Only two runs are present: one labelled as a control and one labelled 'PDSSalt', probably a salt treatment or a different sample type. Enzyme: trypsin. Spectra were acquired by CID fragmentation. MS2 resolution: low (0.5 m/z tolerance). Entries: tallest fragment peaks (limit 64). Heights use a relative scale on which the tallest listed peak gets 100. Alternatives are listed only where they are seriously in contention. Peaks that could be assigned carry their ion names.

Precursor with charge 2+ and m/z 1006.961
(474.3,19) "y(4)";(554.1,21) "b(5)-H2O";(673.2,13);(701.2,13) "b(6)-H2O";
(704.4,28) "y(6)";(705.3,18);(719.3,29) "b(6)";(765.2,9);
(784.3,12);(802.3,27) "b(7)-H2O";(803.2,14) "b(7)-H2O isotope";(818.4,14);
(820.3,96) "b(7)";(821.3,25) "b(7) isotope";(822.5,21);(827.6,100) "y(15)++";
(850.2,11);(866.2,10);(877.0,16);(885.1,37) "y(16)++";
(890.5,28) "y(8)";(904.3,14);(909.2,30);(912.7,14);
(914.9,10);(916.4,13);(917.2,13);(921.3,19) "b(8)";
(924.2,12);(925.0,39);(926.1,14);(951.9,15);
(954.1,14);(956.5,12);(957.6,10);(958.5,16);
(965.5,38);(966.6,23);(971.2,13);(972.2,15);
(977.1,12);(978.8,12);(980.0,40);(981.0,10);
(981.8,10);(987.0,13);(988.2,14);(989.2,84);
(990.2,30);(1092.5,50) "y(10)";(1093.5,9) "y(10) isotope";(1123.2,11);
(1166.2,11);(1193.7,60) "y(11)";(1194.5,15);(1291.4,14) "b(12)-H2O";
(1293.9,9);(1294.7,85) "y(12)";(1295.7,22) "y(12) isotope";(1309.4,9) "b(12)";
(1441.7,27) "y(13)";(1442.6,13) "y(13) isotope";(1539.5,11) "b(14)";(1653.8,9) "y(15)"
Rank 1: EDDPDFTTSDSVTELTIK
Certainty: almost certain, 99%
Bond coverage: 9 of 17